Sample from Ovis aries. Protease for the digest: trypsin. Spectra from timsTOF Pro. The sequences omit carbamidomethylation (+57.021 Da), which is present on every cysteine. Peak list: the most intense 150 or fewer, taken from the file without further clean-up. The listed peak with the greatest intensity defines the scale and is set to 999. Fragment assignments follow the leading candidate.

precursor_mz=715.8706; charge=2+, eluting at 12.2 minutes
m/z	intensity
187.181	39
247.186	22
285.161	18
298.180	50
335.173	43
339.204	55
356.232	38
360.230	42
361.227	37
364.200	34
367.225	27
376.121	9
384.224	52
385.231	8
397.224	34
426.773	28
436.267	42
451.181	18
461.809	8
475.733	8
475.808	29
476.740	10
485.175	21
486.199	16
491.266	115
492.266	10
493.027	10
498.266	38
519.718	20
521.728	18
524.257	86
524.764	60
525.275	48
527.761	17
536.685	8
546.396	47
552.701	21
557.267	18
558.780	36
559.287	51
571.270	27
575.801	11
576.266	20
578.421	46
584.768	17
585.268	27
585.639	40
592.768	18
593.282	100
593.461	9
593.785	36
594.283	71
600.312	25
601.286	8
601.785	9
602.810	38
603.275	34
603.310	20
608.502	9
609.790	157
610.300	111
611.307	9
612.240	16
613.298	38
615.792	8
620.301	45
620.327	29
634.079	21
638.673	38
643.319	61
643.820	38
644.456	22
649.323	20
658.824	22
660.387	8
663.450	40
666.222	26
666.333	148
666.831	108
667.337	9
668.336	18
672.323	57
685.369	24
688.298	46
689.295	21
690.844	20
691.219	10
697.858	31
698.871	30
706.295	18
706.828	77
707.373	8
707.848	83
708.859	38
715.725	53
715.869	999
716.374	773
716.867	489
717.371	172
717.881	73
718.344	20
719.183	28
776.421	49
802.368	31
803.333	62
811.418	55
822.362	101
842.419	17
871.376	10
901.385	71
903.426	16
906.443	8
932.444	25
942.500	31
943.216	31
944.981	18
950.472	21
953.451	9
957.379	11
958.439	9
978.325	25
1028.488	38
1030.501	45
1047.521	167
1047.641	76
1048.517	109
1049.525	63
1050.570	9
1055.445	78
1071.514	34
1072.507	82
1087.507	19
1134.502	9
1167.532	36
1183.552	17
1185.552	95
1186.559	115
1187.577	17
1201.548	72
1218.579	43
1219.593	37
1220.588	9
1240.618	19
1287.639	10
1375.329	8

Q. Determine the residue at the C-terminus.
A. Lysine [K].

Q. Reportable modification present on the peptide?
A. No, none to report.

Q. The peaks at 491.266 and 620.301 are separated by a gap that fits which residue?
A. The spacing comes out at 129.035. That corresponds to glutamate (E), residue mass 129.043.

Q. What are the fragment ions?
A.
360.230,y3
491.266,y4
620.301,y5
822.362,y7
950.472,y8
475.733,y8(2+)
1047.521,y9
524.257,y9(2+)
1218.579,y11
609.790,y11(2+)
666.333,y12(2+)
384.224,b4
811.418,b8
1071.514,b10
1185.552,b11
593.282,b11(2+)
603.275,y5-NH3
932.444,y8-H2O
1030.501,y9-NH3
1201.548,y11-NH3
601.286,y11-NH3(2+)
1167.532,b11-H2O
584.768,b11-NH3(2+)
356.232,a4
715.869,precursor(2+)
688.298,PKSDEM internal
385.231,b4+i
492.266,y4+i
524.764,y9(2+)+i
593.785,b11(2+)+i
601.785,y11-NH3(2+)+i
666.831,y12(2+)+i
667.337,y12(2+)+2i
716.374,precursor(2+)+i
1048.517,y9+i
1049.525,y9+2i
1186.559,b11+i

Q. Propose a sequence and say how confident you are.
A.
1) VLGNPKSDEMNVK (confidence 0.99)